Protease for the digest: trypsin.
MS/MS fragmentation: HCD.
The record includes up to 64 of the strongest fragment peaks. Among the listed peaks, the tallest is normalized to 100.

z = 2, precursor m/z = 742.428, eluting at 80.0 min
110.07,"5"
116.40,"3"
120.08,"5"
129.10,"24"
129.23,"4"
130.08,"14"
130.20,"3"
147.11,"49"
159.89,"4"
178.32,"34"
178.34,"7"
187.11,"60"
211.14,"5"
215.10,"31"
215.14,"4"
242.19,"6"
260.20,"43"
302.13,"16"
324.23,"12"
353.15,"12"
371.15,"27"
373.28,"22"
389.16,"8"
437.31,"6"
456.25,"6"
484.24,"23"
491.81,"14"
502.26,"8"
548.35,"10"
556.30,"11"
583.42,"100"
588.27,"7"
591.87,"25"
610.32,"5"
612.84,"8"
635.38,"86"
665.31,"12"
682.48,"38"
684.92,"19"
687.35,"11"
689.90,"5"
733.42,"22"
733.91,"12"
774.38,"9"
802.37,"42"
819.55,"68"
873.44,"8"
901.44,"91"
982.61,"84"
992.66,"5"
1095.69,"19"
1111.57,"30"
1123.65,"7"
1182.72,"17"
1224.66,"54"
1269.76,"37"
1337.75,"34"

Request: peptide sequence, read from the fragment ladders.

The 2+ precursor ion, m/z 742.428, has neutral mass 1482.841 Da.

y ladder from the C-terminus, baseline water + proton = 19.018:
y1 147.11: +128.09 = K
y2 260.20: +113.09 = L/I
y3 373.28: +113.08 = L/I
y5 583.42: +210.14 = a gap that may be L/I + P (this step gives no order)
y6 682.48: +99.06 = V
y7 819.55: +137.07 = H
y8 982.61: +163.06 = Y
y9 1095.69: +113.08 = L/I
y10 1182.72: +87.03 = S
y11 1269.76: +87.04 = S
From: last y ion; to: whole peptide (MH+); difference: 214.09 = a gap that may be D + V (this step gives no order)

From a start of one proton (1.007), the b ions read from the N-terminal end:
b2 215.10: +214.09 = a gap that may be D + V (this step gives no order)
b3 302.13: +87.03 = S
b4 389.16: +87.03 = S
b5 502.26: +113.10 = L/I
b6 665.31: +163.05 = Y
b7 802.37: +137.06 = H
b8 901.44: +99.07 = V
b10 1111.57: +210.13 = a gap that may be L/I + P (this step gives no order)
b11 1224.66: +113.09 = L/I
b12 1337.75: +113.09 = L/I
Gap from the last b ion to MH+ - H2O: 128.09 = K

From these steps alone: [214.09]SSLYHV[210.13]LLK. Mass does not tell L from I, so L stands for either.

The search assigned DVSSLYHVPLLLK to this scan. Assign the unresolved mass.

- DV: calculated 214.095, observed 214.09
- PL: calculated 210.137, observed 210.13
The peptide's calculated mass is 1482.845 Da.

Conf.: very strong
Ion assignments: 110.07 -> H immonium, 129.10 -> y(1)-H2O, 130.08 -> y(1)-NH3, 147.11 -> y(1), 187.11 -> a(2), 211.14 -> int. PL, 215.10 -> b(2), 242.19 -> y(2)-H2O, 260.20 -> y(2), 302.13 -> b(3), 324.23 -> int. PLL, 371.15 -> b(4)-H2O, 373.28 -> y(3), 389.16 -> b(4), 437.31 -> int. PLLL, 484.24 -> b(5)-H2O, 491.81 -> y(8)^2, 502.26 -> b(5), 548.35 -> y(9)^2, 556.30 -> b(10)^2, 583.42 -> y(5), 591.87 -> y(10)^2, 612.84 -> b(11)^2, 635.38 -> y(11)^2, 665.31 -> b(6), 682.48 -> y(6), 684.92 -> y(12)^2, 733.42 -> prec-H2O^2, 733.91 -> prec-NH3^2, 774.38 -> a(7), 802.37 -> b(7), 819.55 -> y(7), 901.44 -> b(8), 982.61 -> y(8), 1095.69 -> y(9), 1111.57 -> b(10), 1182.72 -> y(10), 1224.66 -> b(11), 1269.76 -> y(11), 1337.75 -> b(12)